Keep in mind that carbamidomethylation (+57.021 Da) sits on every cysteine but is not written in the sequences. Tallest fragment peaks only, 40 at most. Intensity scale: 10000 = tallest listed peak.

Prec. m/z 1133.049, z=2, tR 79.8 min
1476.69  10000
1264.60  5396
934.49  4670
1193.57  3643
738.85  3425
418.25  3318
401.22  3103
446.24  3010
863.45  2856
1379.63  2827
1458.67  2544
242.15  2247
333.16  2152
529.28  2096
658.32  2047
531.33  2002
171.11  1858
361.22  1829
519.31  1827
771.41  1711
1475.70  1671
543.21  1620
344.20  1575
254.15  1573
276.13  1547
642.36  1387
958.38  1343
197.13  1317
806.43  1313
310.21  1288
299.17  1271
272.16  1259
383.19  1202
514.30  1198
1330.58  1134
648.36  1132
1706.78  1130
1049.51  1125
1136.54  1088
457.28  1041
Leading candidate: LGAFGLTEPN[Deamidated]AGSDAGGTETTAVK - firm, 98%
Mods: deamidation on N10 | Theoretical neutral mass: 2264.0808 Da | Explained intensity: 73% | Backbone bonds with an ion: 15 of 23 | Protein: Rubredoxin (bcd, D5RDA0) | Observed mass: 2264.083 Da
Peak annotations:
mz,ion
1476.69,y16
1264.60,y14
934.49,y10
1193.57,y13
738.85,y16²⁺
418.25,a5
446.24,b5
863.45,y9
1379.63,y15
1458.67,y16-H2O
242.15,b3
333.16,GAFG internal
171.11,b2
519.31,y5
771.41,b8-H2O
543.21,PN[Deamidated]AGSD internal
254.15,GLT-H2O internal
276.13,GAF internal
642.36,b7-H2O
806.43,y8
272.16,GLT internal
648.36,y6
1706.78,y18
1049.51,y11
1136.54,y12

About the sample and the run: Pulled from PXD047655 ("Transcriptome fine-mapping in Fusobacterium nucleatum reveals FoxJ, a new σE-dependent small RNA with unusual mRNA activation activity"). The sample comes from Fusobacterium nucleatum subsp. nucleatum ATCC 23726. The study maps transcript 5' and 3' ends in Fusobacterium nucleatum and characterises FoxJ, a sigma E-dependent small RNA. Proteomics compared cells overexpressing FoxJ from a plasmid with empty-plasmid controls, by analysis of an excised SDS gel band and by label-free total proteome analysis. The sample: strain: ATCC 23726; material: cells; genome: NZ_CP028109.1. Digestion protease: trypsin. Fragmentation was carried out by HCD, with Orbitrap Fusion as the instrument.